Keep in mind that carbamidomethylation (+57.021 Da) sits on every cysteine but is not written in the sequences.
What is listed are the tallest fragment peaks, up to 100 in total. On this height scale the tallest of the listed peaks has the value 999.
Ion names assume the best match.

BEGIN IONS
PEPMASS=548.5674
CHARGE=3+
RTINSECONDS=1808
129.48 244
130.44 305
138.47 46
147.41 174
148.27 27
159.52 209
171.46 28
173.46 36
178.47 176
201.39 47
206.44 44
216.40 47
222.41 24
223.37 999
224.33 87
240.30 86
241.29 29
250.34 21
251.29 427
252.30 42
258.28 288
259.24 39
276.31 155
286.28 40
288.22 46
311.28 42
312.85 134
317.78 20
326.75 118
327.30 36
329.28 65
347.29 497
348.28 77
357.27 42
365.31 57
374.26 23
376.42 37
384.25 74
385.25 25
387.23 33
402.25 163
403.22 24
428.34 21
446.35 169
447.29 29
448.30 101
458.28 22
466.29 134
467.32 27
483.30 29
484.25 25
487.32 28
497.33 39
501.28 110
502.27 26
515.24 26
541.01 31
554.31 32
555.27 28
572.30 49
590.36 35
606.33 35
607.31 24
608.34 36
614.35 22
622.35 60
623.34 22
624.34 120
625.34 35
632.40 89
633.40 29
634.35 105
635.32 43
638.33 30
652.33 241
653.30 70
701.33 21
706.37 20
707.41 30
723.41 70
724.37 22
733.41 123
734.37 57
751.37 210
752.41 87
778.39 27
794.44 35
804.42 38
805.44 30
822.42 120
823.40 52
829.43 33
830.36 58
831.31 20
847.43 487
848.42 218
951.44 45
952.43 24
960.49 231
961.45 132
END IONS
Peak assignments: [(501.28, "y4"), (251.29, "y4++"), (951.44, "y9"), (347.29, "b5++"), (652.33, "b11++"), (502.27, "y4 M+1"), (952.43, "y9 M+1")]
Likeliest peptide: WMDMEAKHGGCHGK (prob. 0.95)
Elemental formula: C68H102N22O20S3; Theoretical neutral mass: 1642.6803 Da; Mass error: +0.1 ppm; Matched intensity: 15%; Precursor neutral mass: 1642.680 Da

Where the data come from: The protease used was trypsin. Fragmentation type: HCD. MS2 resolution: low (0.5 m/z tolerance).